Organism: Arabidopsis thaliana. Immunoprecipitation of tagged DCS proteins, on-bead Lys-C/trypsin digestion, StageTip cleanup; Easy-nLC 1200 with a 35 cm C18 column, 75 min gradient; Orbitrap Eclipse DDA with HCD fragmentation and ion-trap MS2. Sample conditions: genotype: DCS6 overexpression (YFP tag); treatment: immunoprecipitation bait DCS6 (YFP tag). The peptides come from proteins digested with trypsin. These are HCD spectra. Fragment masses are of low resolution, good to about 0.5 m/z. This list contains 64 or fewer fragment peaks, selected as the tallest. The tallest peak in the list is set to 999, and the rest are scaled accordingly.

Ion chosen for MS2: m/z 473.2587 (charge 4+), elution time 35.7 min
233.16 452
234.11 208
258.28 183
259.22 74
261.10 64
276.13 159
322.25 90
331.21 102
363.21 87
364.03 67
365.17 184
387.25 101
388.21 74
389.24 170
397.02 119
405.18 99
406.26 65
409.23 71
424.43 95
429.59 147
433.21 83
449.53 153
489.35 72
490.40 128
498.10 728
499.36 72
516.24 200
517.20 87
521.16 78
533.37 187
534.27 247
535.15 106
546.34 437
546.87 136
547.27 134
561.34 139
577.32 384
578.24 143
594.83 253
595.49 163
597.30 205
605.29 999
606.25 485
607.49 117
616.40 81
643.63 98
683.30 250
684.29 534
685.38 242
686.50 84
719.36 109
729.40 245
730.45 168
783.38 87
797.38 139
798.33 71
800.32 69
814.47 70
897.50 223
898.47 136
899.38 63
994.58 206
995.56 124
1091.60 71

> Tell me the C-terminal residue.
K, lysine.

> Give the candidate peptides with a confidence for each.
REFTAPPPPPAPVKEEK
Confidence in the match: 99%

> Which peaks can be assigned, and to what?
y2	276.13
y3	405.18
b3	433.21
y8++	449.53
y9++	498.10
b4-H2O or y4-NH3	516.24
y4	533.37
b4	534.27
b4 iso1	535.15
y10++	546.34
a5	577.32
y11++	594.83
b5	605.29
b5 iso1	606.25
y12++	643.63
b6-H2O	684.29
b6-H2O iso1	685.38
y6	729.40
y7-NH3	783.38
y7	800.32
y8	897.50
y8 iso1	898.47
y9	994.58
y9 iso1	995.56
y10	1091.60

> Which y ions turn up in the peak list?
y2, y3, y4, y6, y7, y8, y9, y10, y11 and y12.

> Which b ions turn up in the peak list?
b3, b4 and b5.